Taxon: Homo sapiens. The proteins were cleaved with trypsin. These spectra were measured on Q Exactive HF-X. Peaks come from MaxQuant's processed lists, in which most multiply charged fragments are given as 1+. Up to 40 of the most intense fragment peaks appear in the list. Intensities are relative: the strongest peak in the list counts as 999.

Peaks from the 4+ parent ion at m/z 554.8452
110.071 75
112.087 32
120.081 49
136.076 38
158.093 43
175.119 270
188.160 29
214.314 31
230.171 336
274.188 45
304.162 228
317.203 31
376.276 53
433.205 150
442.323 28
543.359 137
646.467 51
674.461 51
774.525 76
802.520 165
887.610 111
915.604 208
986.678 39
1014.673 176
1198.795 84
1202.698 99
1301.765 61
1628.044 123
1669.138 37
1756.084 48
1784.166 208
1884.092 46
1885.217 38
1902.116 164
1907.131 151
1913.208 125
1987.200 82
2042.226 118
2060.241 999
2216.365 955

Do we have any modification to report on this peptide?
Yes, specifically a TMT 6/10/11-plex tag on the N-terminus, a TMT 6/10/11-plex tag on K2 and a TMT 6/10/11-plex tag on K9.

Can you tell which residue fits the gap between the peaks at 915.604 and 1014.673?
The residue matching the gap of 99.069 is valine (V), residue mass 99.068.

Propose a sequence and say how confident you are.
(tmt)-SK(tmt)QLVALLK(tmt)DEER
Confidence: very high, 99%
Could also be: none found

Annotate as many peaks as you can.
{"112.087": "immonium R-NH3", "158.093": "y1-NH3", "175.119": "y1", "230.171": "intact tag", "304.162": "y2", "317.203": "b1", "433.205": "y3", "543.359": "b6^2+", "646.467": "a2", "674.461": "b2", "774.525": "a3", "802.520": "b3", "887.610": "a4", "915.604": "b4", "986.678": "a5", "1014.673": "b5", "1198.795": "b7", "1202.698": "y8", "1301.765": "y9", "1669.138": "b9", "1784.166": "b10", "1885.217": "a11", "1913.208": "b11", "2216.365": "precursor"}

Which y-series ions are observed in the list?
y1, y2, y3, y8 and y9.

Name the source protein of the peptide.
Epsin-2 (EPN2, O95208), residues 127 to 139.